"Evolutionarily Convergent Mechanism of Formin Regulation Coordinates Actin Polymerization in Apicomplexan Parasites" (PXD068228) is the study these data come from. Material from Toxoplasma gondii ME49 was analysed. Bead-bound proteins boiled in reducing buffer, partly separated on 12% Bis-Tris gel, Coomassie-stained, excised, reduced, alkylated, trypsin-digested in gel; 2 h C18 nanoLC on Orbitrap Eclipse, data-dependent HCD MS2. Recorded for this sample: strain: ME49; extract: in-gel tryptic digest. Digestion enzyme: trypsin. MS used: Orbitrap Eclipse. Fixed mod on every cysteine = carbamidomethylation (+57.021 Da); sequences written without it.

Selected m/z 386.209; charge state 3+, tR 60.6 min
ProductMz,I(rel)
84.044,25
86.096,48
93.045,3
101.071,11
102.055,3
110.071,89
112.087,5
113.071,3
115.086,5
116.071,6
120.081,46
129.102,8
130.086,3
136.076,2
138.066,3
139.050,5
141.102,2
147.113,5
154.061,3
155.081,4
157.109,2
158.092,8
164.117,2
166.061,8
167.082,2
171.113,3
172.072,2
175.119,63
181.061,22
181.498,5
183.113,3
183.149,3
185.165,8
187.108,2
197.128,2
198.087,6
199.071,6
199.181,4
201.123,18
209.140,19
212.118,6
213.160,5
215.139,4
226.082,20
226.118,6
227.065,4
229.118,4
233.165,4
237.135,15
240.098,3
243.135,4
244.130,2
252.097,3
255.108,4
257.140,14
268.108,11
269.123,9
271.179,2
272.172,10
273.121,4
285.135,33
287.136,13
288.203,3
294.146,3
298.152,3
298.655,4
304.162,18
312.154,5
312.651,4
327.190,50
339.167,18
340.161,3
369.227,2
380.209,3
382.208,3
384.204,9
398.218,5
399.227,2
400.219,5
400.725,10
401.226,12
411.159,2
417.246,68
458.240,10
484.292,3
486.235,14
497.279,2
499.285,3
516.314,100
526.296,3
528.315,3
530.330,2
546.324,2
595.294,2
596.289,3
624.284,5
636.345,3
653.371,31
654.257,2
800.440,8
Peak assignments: y1 +R at 175.119; y2 +E at 304.162; y3 +I at 417.246; y4 +V at 516.314; y5 +H at 653.371; y5^2+ at 327.190; y6 +F at 800.440; y6^2+ at 400.725; y1-18 at 157.109; y1-17 at 158.092; y2-17 at 287.136; y3-17 at 400.219; y4-17 at 499.285; y5-17 at 636.345; b2-18 at 226.082; b2-17 at 227.065; b3-18 at 339.167; b4-18 at 486.235; b5-17 at 624.284; b5-18^2+ at 312.154; a1 at 101.071; parent-18^3+ at 380.209; internal VI-28 at 185.165; internal DL-28 at 201.123; internal HV-28 at 209.140; internal VI at 213.160; internal IE-28 at 215.139; internal DL at 229.118; internal HV at 237.135; internal IE at 243.135; internal FH-28 at 257.140; internal FH at 285.135; internal FHV at 384.204; internal LFH at 398.218; Imm-E-18 at 84.044; Imm-L/I at 86.096; Imm-E at 102.055; Imm-H at 110.071; Imm-R-17 at 112.087; Imm-F at 120.081
Proposed peptides:
* QDLFHVIER, 99%
Formula: C52H81N15O15; Explained intensity: 76%; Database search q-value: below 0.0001; From protein: GCN1, putative (TGME49_231480, S8GK91); Position in protein: 1815-1823; Stretches of unproven order: Q1-L3